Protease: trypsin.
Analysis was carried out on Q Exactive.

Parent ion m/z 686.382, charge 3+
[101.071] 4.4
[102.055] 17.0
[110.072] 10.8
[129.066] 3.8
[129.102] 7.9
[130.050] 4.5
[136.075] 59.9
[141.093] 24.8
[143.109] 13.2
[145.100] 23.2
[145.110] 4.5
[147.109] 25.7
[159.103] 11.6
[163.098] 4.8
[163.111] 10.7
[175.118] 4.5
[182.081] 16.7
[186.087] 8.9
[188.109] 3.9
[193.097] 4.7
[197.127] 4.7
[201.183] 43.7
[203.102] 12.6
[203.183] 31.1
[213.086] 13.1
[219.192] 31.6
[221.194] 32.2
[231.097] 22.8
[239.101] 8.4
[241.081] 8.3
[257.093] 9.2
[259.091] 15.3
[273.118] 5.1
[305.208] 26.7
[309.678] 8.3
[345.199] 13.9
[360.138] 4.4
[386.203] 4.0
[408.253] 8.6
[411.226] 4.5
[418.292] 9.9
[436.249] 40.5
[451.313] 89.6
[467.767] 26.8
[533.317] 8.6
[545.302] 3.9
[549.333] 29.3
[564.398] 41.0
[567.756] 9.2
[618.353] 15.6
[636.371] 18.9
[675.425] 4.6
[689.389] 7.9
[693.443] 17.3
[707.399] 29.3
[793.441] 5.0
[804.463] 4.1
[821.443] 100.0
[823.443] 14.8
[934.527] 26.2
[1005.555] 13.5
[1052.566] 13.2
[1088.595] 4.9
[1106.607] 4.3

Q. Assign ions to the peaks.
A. y1 +K(itraq8) 451.31 | y2 +L 564.40 | y3 +E 693.44 | y6 +TEE 1052.57 | b1 +(itraq8)-M 436.25 | b2 +L 549.33 | b4 +SA 707.40 | b5 +N 821.44 | b6 +L 934.53 | b7 +A 1005.56 | b8 +T 1106.61 | y3-H2O 675.43 | y4-H2O 804.46 | b3-H2O 618.35 | b4-H2O 689.39 | b8-H2O 1088.60 | a1 408.25 | internal AN 186.09 | internal TE-CO 203.10 | internal TE-H2O 213.09 | internal TE 231.10 | internal EE-H2O 241.08 | internal EE 259.09 | internal SAN 273.12 | internal TEE 360.14 | internal LSAN 386.20 | imm(E) 102.06 | tag ion 305.21

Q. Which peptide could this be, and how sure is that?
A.
* (itraq8)-MLSANLATEEELK(itraq8)	0.99

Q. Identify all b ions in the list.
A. b1, b2, b4, b5, b6, b7 and b8.

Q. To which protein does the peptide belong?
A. Pyruvate dehydrogenase E1 component subunit alpha (T20F5.3, A0A0V1JYM4), residues 530 to 542; number of other genes with the same peptide: 1.

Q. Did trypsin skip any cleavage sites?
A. No missed sites.